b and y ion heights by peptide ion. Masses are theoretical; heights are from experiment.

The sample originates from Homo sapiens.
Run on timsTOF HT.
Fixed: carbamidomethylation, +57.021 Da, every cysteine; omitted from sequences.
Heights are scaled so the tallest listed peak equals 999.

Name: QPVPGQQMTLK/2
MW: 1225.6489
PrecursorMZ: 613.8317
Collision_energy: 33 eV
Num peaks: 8
325.187 555 b3
479.261 333 b5
607.320 999 b6
620.344 268 y5
748.402 703 y6
805.424 601 y7
902.476 537 y8
1001.545 684 y9

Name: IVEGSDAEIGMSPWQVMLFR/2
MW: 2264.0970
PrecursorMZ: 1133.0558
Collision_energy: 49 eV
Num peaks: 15
435.271 658 y3
486.256 965 b5
566.312 999 y4
665.380 248 y5
672.320 546 b7
801.362 393 b8
914.447 606 b9
971.468 282 b10
1076.571 384 y8
1102.509 606 b11
1163.603 435 y9
1189.541 384 b12
1294.644 435 y10
1351.665 376 y11
1464.749 401 y12

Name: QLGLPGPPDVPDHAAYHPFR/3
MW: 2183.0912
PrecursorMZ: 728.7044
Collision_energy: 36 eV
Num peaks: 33
242.150 356 b2
299.171 719 b3
322.187 147 y2
412.255 380 b4
419.240 194 y3
499.751 216 y8^2
509.308 63 b5
556.299 108 y4
557.265 145 y9^2
566.330 246 b6
605.791 356 y10^2
655.325 265 y11^2
712.839 140 y12^2
719.362 209 y5
733.375 80 b15^2
761.365 84 y13^2
790.399 399 y6
809.892 589 y14^2
838.402 485 y15^2
861.437 209 y7
875.462 140 b9
886.929 999 y16^2
943.471 220 y17^2
971.982 151 y18^2
974.531 73 b10
998.495 108 y8
1028.524 99 y19^2
1113.522 99 y9
1186.610 54 b12
1210.575 367 y10
1309.644 168 y11
1424.671 76 y12
1521.723 166 y13

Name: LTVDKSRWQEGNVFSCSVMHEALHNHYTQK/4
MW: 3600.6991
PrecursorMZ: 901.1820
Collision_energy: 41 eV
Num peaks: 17
376.219 737 y3
557.804 614 b9^2
644.361 549 b6
650.836 459 b11^2
676.341 336 y5
707.857 590 b12^2
757.392 237 b13^2
790.384 319 y6
830.926 319 b14^2
847.907 999 y14^2
927.443 336 y7
927.922 827 y15^2
971.438 524 y16^2
1040.527 336 y8
1044.973 663 y17^2
1181.557 549 b20^2
1244.560 811 y21^2

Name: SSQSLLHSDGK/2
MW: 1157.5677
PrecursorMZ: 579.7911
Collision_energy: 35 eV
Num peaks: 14
303.130 298 b3
319.161 270 y3
390.162 432 b4
406.193 275 y4
503.246 241 b5
543.252 881 y5
616.330 791 b6
656.336 999 y6
753.389 281 b7
769.420 511 y7
856.452 331 y8
955.448 331 b9
984.511 471 y9
1012.469 241 b10